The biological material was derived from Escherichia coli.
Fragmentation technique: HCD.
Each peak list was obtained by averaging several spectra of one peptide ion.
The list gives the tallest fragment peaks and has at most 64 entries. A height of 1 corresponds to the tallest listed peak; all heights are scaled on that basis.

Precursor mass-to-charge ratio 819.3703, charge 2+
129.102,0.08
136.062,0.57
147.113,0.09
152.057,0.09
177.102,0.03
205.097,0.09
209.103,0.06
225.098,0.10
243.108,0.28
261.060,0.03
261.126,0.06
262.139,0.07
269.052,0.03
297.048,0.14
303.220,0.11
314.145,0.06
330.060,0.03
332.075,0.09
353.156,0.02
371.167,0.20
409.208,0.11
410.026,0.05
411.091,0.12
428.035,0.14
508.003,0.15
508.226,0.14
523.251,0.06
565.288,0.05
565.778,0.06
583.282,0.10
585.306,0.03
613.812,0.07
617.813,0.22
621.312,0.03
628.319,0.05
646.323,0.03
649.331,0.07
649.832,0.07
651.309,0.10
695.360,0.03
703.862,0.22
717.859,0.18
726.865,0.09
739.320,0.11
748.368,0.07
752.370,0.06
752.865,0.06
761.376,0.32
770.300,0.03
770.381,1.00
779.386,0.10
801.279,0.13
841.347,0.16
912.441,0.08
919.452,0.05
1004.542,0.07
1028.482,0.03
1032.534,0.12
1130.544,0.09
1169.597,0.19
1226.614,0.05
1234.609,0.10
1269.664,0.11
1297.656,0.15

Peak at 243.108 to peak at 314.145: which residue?
The two peaks differ by 71.037; this matches alanine (A), residue mass 71.037.

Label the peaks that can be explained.
| m/z | ion |
|---|---|
| 243.108 | y2 |
| 314.145 | y3 |
| 371.167 | y4 |
| 508.226 | y5 |
| 621.312 | y6 |
| 205.097 | b2 |
| 646.323 | b6 |
| 225.098 | y2-H2O |
| 353.156 | y4-H2O |
| 628.319 | b6-H2O |
| 177.102 | a2 |
| 770.381 | parent-H3PO4++ |

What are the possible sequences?
- GFTPSRPGH[Phospho]LHGAHS | confident

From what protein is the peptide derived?
D-amino acid dehydrogenase (dadA, P0A6J5), residues 418 to 432.